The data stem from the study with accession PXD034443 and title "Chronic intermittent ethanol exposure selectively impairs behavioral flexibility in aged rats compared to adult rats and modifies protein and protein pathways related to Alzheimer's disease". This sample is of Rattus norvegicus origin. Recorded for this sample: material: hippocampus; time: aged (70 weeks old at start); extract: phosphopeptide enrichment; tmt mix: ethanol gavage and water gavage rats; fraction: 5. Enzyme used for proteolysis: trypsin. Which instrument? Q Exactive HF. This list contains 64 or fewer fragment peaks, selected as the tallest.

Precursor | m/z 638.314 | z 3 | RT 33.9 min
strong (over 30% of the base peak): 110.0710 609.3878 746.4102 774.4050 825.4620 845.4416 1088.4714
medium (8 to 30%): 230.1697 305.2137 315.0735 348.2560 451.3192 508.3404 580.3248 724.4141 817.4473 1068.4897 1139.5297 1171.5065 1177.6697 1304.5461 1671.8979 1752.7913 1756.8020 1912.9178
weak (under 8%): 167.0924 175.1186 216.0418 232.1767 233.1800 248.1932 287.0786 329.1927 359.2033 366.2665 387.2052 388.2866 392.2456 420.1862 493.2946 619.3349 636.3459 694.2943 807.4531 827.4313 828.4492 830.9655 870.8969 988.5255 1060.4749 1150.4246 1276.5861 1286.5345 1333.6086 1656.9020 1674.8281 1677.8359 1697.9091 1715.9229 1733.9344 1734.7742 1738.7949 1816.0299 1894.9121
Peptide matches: {"(tmtpro)-STSGHAY(ph)TDTGK(tmtpro)": "99%"}
Modifications: a TMTpro tag on the N-terminus, phosphorylation on Y7 and a TMTpro tag on K12; Calculated mass: 1911.9225 Da; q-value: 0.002; Protein match: Non-selective voltage-gated ion channel VDAC3 (Vdac3, Q9R1Z0); Protein positions: 42-53; Precursor neutral mass: 1911.920 Da
Interpreted peaks: 110.0710: imm. H, 216.0418: imm. Y(ph), 287.0786: AY(ph)-CO internal, 305.2137: whole tag, 315.0735: AY(ph) internal, 392.2456: b1, 451.3192: y1, 493.2946: b2, 508.3404: y2, 580.3248: b3, 609.3878: y3, 619.3349: b4-H2O, 694.2943: b10-H2O++, 724.4141: y4, 746.4102: a5, 774.4050: b5, 807.4531: y5-H2O, 817.4473: a6, 825.4620: y5, 827.4313: b6-H2O, 845.4416: b6, 1060.4749: a7, 1068.4897: y6, 1088.4714: b7, 1139.5297: y7, 1171.5065: b8-H2O, 1276.5861: y8, 1286.5345: b9-H2O, 1304.5461: b9, 1333.6086: y9, 1912.9178: precursor